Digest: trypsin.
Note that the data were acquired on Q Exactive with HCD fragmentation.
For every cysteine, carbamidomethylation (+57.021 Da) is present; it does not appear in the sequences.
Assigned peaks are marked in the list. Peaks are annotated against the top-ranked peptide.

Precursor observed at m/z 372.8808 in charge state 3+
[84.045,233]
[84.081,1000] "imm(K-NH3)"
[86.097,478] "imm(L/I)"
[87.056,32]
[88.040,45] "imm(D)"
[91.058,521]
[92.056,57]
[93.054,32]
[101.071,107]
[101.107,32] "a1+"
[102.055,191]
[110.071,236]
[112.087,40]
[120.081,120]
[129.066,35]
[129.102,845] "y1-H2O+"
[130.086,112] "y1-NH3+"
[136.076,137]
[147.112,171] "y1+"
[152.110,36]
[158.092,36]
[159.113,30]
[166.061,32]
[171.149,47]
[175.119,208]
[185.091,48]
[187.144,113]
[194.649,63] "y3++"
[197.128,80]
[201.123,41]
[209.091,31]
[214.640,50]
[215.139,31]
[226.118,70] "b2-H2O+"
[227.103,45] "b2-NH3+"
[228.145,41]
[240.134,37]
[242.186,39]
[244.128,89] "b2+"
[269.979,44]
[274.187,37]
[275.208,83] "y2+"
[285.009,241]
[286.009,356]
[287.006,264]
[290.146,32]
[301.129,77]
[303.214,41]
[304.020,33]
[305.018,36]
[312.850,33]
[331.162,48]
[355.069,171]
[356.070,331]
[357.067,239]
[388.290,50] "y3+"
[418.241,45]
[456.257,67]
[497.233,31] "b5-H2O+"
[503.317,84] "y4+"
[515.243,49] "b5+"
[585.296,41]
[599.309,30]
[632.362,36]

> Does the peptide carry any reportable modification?
Modifications to report: none.

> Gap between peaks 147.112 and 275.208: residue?
The spacing comes out at 128.096. That corresponds to lysine (K), residue mass 128.095.

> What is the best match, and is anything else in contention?
KDPSSVDIKK (0.99)

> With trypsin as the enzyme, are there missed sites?
2: after K1 and K9.

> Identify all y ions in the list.
y1, y2, y3 and y4.

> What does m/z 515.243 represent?
The annotation at m/z 515.243 is b5+, which stands for the first 5 residues (KDPSS), charge 1+.

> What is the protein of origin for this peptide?
Tyrosine-protein phosphatase non-receptor type 1 (PTPN1, P18031), residues 239 to 248.